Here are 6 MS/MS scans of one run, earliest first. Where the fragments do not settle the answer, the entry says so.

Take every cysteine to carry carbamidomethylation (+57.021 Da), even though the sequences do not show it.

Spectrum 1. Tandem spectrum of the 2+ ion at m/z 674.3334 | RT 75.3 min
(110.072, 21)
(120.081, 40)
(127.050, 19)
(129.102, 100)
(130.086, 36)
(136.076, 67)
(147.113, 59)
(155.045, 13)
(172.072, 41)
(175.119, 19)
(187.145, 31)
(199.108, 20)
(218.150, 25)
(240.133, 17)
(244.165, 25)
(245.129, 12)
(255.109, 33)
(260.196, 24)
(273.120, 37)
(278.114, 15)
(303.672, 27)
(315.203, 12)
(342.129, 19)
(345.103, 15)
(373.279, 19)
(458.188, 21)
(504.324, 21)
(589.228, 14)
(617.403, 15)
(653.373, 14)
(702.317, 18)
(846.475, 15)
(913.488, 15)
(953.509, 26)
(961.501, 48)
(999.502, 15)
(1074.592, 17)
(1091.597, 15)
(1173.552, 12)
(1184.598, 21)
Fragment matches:
* 147.113 = y1 +K
* 218.150 = y2 +A
* 1184.598 = y11
* 278.114 = b3 +YGG
* 129.102 = y1-18
* 130.086 = y1-17
* 120.081 = F immonium
* 136.076 = Y immonium
Best match: YGGAFLEELQAK plus a sodium ion in place of a proton (+21.982 Da), site not determined [40%]

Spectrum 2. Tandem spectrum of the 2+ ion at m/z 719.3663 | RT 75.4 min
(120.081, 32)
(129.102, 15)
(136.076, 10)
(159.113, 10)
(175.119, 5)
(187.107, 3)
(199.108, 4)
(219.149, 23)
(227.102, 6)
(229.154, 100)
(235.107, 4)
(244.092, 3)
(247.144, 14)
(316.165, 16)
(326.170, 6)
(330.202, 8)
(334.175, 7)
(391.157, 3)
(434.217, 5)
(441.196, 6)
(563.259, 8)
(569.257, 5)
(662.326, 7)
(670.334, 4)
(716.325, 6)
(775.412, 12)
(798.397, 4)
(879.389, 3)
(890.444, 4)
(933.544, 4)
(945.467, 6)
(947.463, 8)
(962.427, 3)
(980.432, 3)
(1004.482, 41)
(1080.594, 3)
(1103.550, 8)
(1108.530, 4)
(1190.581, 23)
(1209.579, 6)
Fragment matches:
* 175.119 = y1 +R
* 434.217 = y3 +MQ
* 563.259 = y4 +E
* 890.444 = y7 +DLV
* 947.463 = y8 +G
* 1004.482 = y9 +G
* 1103.550 = y10 +V
* 1190.581 = y11 +S
* 247.144 = b2 +VF
* 334.175 = b3 +S
* 316.165 = b3-18
* 219.149 = a2
* 159.113 = internal SV-28
* 187.107 = internal SV
* 235.107 = internal FS
* 120.081 = F immonium
Best match: VFSVGGDLVEMQR as its M+1 isotope [99%]
Share of listed intensity explained: 48%

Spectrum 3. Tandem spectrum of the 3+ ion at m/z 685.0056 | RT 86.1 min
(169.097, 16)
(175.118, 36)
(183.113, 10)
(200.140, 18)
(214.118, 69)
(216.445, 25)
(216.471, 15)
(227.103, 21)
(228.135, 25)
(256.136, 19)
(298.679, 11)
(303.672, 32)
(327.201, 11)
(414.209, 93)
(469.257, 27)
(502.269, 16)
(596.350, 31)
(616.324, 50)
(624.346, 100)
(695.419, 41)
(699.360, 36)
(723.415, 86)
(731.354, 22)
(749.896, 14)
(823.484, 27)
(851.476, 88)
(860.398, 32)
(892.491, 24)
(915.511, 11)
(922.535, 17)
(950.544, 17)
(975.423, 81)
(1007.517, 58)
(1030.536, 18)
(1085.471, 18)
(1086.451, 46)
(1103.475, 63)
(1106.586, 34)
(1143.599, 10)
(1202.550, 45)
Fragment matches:
* 175.118 = y1 +R
* 469.257 = y3 +FF
* 616.324 = y4 +F
* 731.354 = y5 +D
* 860.398 = y6 +E
* 975.423 = y7 +D
* 1103.475 = y8 +Q
* 1202.550 = y9 +V
* 414.209 = b3 +REQ
* 256.136 = b4(2+) +P
* 624.346 = b5 +L
* 723.415 = b6 +V
* 851.476 = b7 +Q
* 950.544 = b8 +V
* 1085.471 = y8-18
* 1086.451 = y8-17
* 303.672 = b5-18(2+)
* 596.350 = a5
* 695.419 = a6
* 823.484 = a7
* 200.140 = internal VQ-28
* 228.135 = internal VQ
* 327.201 = internal VQV
Best match: REQPLVQVQDEDFFFR [75%]

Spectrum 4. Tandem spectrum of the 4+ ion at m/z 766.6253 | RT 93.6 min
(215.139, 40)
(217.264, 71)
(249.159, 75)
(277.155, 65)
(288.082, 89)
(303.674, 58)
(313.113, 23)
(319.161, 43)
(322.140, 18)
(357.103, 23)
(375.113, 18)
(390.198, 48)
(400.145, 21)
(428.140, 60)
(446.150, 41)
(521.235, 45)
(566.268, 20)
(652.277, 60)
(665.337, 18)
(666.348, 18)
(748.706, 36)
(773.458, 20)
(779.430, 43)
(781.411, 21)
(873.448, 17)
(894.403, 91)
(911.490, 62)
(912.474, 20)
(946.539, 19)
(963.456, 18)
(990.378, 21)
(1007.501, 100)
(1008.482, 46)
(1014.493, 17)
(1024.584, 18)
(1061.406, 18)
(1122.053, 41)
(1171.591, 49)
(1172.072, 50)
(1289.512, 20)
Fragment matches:
* 319.161 = y3 +N(+0.98)GK
* 390.198 = y4 +A
* 521.235 = y5 +M
* 652.277 = y6 +M
* 894.403 = y8 +EI
* 1122.053 = y20(2+)
* 1171.591 = y21(2+) +V
* 873.448 = y23(3+) +YL
* 288.082 = b3 +DGD
* 375.113 = b4 +S
* 446.150 = b5 +A
* 357.103 = b4-18
* 428.140 = b5-18
* 249.159 = internal YL-28
* 277.155 = internal YL
* 322.140 = internal SAY
Best match: DGDSAYLVTNNHVVKDAEKLEIMMAN(+0.98)GK [85%]
Share of listed intensity explained: 49%

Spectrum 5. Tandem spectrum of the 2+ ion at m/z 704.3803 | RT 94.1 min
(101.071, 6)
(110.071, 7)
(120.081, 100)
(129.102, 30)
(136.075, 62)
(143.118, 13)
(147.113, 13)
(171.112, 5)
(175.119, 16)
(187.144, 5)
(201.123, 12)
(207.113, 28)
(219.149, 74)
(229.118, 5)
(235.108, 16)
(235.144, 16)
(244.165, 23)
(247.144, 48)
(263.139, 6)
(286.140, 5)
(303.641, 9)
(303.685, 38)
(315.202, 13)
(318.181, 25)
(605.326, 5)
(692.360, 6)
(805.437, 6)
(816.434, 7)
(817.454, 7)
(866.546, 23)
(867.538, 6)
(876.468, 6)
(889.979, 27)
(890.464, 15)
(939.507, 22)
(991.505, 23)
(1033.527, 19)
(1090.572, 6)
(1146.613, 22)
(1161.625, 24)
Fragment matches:
* 147.113 = y1 +K
* 244.165 = y2 +P
* 315.202 = y3 +A
* 605.326 = y5 +FE(+14.02)
* 692.360 = y6 +S
* 805.437 = y7 +L
* 991.505 = y9 +DA
* 1090.572 = y10 +V
* 1161.625 = y11 +A
* 247.144 = b2 +FV
* 318.181 = b3 +A
* 129.102 = y1-18
* 219.149 = a2
* 143.118 = internal VA-28
* 171.112 = internal VA
* 201.123 = internal LS
* 207.113 = internal SF-28
* 235.108 = internal SF
* 286.140 = internal AVD
* 120.081 = F immonium
Best match: FVAVDALSFE(+14.02)APK [90%]
Share of listed intensity explained: 59%

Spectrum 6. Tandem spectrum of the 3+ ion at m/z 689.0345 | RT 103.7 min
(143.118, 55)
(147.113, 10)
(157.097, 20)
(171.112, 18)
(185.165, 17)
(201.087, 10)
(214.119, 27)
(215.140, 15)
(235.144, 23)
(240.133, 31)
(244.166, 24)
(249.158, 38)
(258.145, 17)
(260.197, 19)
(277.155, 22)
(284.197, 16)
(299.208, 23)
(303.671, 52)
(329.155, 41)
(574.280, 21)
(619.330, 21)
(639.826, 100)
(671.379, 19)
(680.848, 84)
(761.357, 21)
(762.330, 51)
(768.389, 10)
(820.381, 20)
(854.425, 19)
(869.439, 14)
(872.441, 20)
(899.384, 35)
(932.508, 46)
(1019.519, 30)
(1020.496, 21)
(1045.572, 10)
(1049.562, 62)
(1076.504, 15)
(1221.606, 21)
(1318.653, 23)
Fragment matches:
* 260.197 = y2 +KL
* 619.330 = y5 +TEE
* 932.508 = y8 +AEL
* 1045.572 = y9 +L
* 671.379 = b6
* 872.441 = b8 +NS
* 1019.519 = b9 +F
* 768.389 = b7-17
* 854.425 = b8-18
Best match: KTQAEINSFLAELTEEKL as its M+1 isotope [90%]
Share of listed intensity explained: 17%

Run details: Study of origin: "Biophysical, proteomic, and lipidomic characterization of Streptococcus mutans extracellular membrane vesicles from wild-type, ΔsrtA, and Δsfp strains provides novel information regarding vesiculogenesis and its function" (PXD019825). organism=Streptococcus mutans serotype C. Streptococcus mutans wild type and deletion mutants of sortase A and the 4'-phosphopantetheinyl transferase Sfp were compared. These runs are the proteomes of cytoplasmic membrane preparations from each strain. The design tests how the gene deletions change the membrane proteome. Sample details: material: cytoplasmic membrane; medium: Terleckyj defined medium; genotype: wild type. Proteins were proteolysed with trypsin. What were the spectra measured on? Q Exactive HF.